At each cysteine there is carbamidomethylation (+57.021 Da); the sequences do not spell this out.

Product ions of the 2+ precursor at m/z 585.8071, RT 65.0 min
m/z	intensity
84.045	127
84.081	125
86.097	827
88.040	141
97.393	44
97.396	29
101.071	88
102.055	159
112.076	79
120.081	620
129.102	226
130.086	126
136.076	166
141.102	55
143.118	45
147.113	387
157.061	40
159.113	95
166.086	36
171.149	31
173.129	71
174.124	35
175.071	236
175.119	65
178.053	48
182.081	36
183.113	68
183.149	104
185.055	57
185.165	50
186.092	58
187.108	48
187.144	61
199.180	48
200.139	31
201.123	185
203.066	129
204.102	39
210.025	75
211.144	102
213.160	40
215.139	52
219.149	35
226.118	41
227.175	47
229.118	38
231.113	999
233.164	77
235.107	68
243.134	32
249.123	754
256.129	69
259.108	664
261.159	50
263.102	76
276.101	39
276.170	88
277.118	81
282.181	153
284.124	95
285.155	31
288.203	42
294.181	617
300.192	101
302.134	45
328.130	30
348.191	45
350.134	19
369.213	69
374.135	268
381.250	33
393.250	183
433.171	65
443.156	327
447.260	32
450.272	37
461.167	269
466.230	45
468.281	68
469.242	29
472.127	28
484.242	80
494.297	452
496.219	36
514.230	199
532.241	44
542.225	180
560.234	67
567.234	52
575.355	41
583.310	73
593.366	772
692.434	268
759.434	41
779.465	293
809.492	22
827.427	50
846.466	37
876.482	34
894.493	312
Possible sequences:
1) EFDSVVTVFK (99%)
Cleavages seen: 8 of 9 | Precursor neutral mass: 1169.600 Da
Annotated peaks: 147.11 is y1; 294.18 is y2; 393.25 is y3; 494.30 is y4; 593.37 is y5; 692.43 is y6; 779.47 is y7; 894.49 is y8; 277.12 is b2; 129.10 is y1-H2O; 130.09 is y1-NH3; 276.17 is y2-H2O; 575.36 is y5-H2O; 876.48 is y8-H2O; 259.11 is b2-H2O; 374.14 is b3-H2O; 461.17 is b4-H2O; 560.23 is b5-H2O; 102.06 is a1; 249.12 is a2; 159.11 is internal-SV-CO; 173.13 is internal-VT-CO; 175.07 is internal-DS-CO; 183.11 is internal-VT-H2O; 185.06 is internal-DS-H2O; 187.11 is internal-SV; 201.12 is internal-VT; 203.07 is internal-DS; 235.11 is internal-FD-CO; 263.10 is internal-FD; 282.18 is internal-VVT-H2O; 284.12 is internal-DSV-H2O; 300.19 is internal-VVT; 302.13 is internal-DSV; 348.19 is internal-TVF; 350.13 is internal-FDS; 447.26 is internal-VTVF; 84.05 is E-H2O immonium; 84.08 is K-NH3 immonium; 88.04 is D immonium; 120.08 is F immonium

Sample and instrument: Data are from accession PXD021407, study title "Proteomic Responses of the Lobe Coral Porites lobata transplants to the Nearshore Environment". The biological material was derived from Porites lobata. Sample details: material: coral fragment; extract: host S9 post-mitochondrial protein fraction, tryptic digest. Peptides were generated by digestion with trypsin. Spectra were acquired by HCD fragmentation; the instrument was Q Exactive.